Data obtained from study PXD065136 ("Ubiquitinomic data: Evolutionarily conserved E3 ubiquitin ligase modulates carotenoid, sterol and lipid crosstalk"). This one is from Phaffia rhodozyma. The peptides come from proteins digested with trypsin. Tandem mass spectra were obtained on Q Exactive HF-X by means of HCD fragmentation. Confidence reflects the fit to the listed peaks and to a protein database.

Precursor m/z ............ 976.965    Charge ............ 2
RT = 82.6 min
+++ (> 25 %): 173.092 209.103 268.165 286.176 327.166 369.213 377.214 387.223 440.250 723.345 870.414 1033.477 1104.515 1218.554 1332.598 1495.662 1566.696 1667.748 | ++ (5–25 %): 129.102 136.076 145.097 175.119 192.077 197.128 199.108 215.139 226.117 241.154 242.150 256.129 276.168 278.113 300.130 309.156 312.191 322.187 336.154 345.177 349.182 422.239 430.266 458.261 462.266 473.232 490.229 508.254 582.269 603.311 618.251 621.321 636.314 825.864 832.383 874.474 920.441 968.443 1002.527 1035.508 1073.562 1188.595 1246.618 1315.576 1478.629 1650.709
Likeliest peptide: TAITAYNNAYFSQMTTR (0.99)
Elemental formula: C85H129N23O28S; Monoisotopic mass: 1951.9098 Da; Bonds covered: 15 of 16; Species: Phaffia rhodozyma; Precursor neutral mass: 1951.915 Da
Fragment assignments:
- y_1+, 175.119
- y_2+, 276.168
- y_3+, 377.214
- y_4+, 508.254
- y_5+, 636.314
- y_6+, 723.345
- y_7+, 870.414
- y_8+, 1033.477
- y_9+, 1104.515
- y_10+, 1218.554
- y_11+, 1332.598
- y_12+, 1495.662
- y_13+, 1566.696
- y_14+, 1667.748
- b_2+, 173.092
- b_3+, 286.176
- b_4+, 387.223
- b_5+, 458.261
- b_6+, 621.321
- b_9+, 920.441
- y_11-NH3+, 1315.576
- y_12-NH3+, 1478.629
- y_14-NH3+, 1650.709
- y_14-NH3++, 825.864
- b_3-H2O+, 268.165
- b_4-H2O+, 369.213
- b_5-H2O+, 440.250
- b_6-H2O+, 603.311
- b_8-NH3+, 832.383
- a_2+, 145.097
- a_5+, 430.266
- p-NH3++, 968.443
- internal-IT-H2O, 197.128
- internal-IT, 215.139
- internal-YN, 278.113
- internal-NNA, 300.130
- internal-TAY, 336.154
- immonium Y, 136.076